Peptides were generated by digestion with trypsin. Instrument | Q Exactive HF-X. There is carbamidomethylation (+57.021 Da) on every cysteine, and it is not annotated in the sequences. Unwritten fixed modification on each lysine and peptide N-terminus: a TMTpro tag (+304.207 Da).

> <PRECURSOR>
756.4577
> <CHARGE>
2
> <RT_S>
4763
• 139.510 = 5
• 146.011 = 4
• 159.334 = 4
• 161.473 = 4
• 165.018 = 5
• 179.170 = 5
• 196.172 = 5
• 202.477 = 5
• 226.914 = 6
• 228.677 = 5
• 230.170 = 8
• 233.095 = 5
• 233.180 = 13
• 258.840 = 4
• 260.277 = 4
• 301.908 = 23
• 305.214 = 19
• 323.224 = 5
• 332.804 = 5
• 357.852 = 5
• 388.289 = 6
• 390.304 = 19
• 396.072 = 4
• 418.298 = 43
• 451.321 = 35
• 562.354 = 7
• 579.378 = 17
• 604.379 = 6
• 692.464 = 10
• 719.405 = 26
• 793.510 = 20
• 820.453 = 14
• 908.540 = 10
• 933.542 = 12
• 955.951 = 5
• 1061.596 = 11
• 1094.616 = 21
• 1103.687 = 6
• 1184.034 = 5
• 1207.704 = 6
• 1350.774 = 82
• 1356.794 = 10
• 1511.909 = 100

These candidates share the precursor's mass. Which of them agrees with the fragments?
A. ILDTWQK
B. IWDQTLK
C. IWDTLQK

Final answer: C, IWDTLQK. Ion types: b and y; matched: 6 for A, 8 for B and 12 for C.

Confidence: 0.99
What each peak is: 1511.909 [p+]; 418.298 [b1+]; 451.321 [y1+]; 719.405 [b3+]; 1094.616 [y6+]; 793.510 [y4+]; 390.304 [a1+]; 305.214 [whole tag]; 579.378 [y2+]; 820.453 [b4+]; 933.542 [b5+]; 1061.596 [b6+]; 692.464 [y3+]; 908.540 [y5+]; 562.354 [y2-NH3+]; 604.379 [b2+]